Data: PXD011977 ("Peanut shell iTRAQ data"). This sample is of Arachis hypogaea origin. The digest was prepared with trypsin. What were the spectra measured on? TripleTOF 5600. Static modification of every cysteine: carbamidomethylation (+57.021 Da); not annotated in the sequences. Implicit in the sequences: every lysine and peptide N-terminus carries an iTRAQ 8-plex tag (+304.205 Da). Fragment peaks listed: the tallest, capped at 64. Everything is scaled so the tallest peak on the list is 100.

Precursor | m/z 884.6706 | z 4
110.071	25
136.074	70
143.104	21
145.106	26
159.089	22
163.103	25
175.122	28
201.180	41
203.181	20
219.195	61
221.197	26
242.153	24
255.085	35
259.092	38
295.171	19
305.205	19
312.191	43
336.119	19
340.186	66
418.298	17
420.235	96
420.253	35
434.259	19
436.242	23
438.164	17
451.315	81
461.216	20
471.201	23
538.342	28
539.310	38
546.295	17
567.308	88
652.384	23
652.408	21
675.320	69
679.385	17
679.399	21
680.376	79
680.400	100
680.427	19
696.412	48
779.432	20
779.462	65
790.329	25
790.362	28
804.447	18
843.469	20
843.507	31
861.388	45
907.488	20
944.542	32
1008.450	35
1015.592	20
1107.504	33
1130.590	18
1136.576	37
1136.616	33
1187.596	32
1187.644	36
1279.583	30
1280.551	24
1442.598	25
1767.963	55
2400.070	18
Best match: DFLVQGGDPTGTGTGGESIYGDVFADEFHSR
Estimated probability: 0.90
Modified residues: only the fixed ones; Chemical formula: C148[13C]7H227N40[15N]O54; Monoisotopic mass: 3534.6482 Da; Error: +1.4 ppm; Bonds covered: 12 of 30; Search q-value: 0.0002; Observed mass: 3534.653 Da
Peak labels:
| m/z | ion |
|---|---|
| 110.071 | Imm-H |
| 136.074 | Imm-Y |
| 175.122 | y(1) |
| 336.119 | YGD internal |
| 420.235 | b(1) |
| 539.310 | a(2) |
| 567.308 | b(2) |
| 652.408 | a(3) |
| 675.320 | y(5) |
| 680.400 | b(3) |
| 779.462 | b(4) |
| 790.362 | y(6) |
| 861.388 | y(7) |
| 1008.450 | y(8) |
| 1107.504 | y(9) |
| 1136.576 | b(8) |
| 1279.583 | y(11) |
| 2400.070 | y(23) |